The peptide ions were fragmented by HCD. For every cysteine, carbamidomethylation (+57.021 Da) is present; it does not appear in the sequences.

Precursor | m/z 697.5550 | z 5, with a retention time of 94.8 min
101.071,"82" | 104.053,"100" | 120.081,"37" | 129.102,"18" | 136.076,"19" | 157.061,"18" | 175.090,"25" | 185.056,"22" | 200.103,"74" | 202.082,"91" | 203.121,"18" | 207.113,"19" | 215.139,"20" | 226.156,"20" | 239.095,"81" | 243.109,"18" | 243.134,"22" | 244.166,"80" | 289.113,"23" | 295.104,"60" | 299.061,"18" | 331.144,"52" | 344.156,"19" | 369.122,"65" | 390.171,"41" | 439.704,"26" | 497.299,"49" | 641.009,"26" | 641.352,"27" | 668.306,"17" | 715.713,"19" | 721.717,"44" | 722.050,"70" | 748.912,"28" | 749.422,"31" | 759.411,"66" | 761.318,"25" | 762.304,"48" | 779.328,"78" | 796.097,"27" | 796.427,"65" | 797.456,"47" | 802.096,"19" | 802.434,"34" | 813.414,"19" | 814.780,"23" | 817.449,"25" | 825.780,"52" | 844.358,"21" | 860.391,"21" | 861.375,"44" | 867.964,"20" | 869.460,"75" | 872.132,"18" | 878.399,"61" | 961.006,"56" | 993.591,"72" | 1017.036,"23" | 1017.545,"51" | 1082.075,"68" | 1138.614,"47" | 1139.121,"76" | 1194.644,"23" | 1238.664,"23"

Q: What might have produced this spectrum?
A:
#1 SNSFTNQVMAQIELWTHPDKYPVGVHFLPK (secure, 99%)

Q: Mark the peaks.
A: imm. Q at 101.071; imm. M at 104.053; imm. F at 120.081; y1-H2O at 129.102; imm. Y at 136.076; b2-NH3 at 185.056; int. AQ at 200.103; b2 at 202.082; int. IE-CO at 215.139; y2-H2O at 226.156; int. NQ at 243.109; int. IE at 243.134; y2 at 244.166; b3 at 289.113; int. MAQ at 331.144; int. TNQ at 344.156; y9++ at 497.299; y16+++ at 641.009; y18+++ at 721.717; y18+++ M+1 at 722.050; y13++ at 748.912; y19+++ at 759.411; b7-H2O at 761.318; b7-NH3 at 762.304; b7 at 779.328; y7 at 797.456; y20+++ at 802.096; y20+++ M+1 at 802.434; y14++ at 817.449; y21+++ at 825.780; b8-H2O at 860.391; b8-NH3 at 861.375; y15++ at 867.964; y22+++ at 869.460; b8 at 878.399; y16++ at 961.006; y9 at 993.591; y17++ at 1017.545; y18++ at 1082.075; y19++ at 1138.614; y19++ M+1 at 1139.121

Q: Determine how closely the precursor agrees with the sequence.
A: The error is -1.7 ppm, given a calculated m/z of 697.5562.

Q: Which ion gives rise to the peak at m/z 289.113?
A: The peak at m/z 289.113 is the ion b3, which here means the first 3 residues (SNS), charge 1+.